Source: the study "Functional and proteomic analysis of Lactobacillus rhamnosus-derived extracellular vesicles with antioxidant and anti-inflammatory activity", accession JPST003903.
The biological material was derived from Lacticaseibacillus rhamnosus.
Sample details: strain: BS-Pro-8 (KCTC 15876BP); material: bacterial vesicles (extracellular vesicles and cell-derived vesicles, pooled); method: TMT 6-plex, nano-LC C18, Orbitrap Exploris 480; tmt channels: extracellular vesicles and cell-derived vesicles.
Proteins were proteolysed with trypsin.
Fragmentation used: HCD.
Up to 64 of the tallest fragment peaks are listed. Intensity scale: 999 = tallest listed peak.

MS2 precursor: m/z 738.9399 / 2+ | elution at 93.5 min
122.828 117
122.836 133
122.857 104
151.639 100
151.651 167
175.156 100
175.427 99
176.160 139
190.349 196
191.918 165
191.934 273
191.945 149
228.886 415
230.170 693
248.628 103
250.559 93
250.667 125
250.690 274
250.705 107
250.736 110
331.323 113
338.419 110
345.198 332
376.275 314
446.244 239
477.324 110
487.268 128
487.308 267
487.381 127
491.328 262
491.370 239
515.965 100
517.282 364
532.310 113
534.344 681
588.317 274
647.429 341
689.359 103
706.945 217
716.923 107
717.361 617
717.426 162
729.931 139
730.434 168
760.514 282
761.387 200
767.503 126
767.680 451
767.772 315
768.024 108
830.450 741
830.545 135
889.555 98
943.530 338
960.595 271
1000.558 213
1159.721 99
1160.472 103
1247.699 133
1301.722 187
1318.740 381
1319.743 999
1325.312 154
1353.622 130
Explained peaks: 830.450 b6, 230.170 cleaved tag, 534.344 y3, 717.361 b5, 517.282 b3, 647.429 y4, 943.530 b7, 345.198 b1, 376.275 y1, 760.514 y5, 588.317 b4, 960.595 y7, 446.244 b2, 1000.558 b8, 730.434 p-H2O++ iso1, 729.931 p-H2O++, 477.324 y2, 889.555 y6
Interpretation: [+229.1629]-DTAAELIGTK[+229.1629], 0.99
Theoretical neutral mass: 1475.8601 Da
Share of listed intensity explained: 42%
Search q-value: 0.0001
Neutral mass: 1475.865 Da
Order not shown by the fragments: none